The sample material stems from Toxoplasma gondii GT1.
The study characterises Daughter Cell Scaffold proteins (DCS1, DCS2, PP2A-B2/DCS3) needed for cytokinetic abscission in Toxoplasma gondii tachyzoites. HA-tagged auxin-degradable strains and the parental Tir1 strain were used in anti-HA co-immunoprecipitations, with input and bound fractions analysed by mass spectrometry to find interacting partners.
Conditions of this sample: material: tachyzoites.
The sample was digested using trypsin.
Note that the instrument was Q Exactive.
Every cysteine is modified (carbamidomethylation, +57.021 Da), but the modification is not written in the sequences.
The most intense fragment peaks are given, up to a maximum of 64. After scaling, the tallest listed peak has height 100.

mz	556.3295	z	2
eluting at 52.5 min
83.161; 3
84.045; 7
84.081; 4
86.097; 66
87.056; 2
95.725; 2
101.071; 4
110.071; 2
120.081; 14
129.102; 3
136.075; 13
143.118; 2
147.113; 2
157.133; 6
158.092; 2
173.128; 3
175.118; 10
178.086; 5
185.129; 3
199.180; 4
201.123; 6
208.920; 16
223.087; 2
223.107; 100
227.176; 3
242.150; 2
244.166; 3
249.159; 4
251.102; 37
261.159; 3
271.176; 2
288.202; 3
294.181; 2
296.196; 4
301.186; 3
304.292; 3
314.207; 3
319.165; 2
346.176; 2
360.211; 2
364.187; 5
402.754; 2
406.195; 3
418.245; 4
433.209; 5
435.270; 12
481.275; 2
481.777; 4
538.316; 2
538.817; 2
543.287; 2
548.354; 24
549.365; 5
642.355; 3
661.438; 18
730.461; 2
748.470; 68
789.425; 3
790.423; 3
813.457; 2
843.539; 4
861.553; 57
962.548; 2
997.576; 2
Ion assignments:
y1: 175.118
y2: 288.202
y3: 435.270
y4: 548.354
y5: 661.438
y6: 748.470
y7: 861.553
b2: 251.102
b3: 364.187
y1-NH3: 158.092
y2-NH3: 271.176
y3-NH3: 418.245
y6-H2O: 730.461
y7-H2O: 843.539
b3-H2O: 346.176
b4-H2O: 433.209
a2: 223.107
internal LS-CO: 173.128
internal LL-CO: 199.180
internal LS: 201.123
internal LL: 227.176
internal LF: 261.159
internal LSL-H2O: 296.196
internal LSL: 314.207
immonium L/I: 86.097
immonium F: 120.081
immonium Y: 136.075
Proposed sequence: SYLSLLFLR
Est. probability: 99%
Alternatives: none
Molecular formula: C54H86N12O13 | Mass error: +0.6 ppm | Cleavages seen: 7 of 8 | From protein: Exportin-5 C-terminal domain-containing protein (TGGT1_288460, S7UPH0) | Protein positions: 541-549 | Precursor neutral mass: 1110.644 Da | Residues the ladder does not order: S1-Y2
Likely co-fragmented peptide: KTAHAPLIELLQIFVNQGPK, charge 4, m/z 555.07; its peaks: y1 147.113, y2 244.166, b3 301.186, y5 543.287, y6 642.355, y7 789.425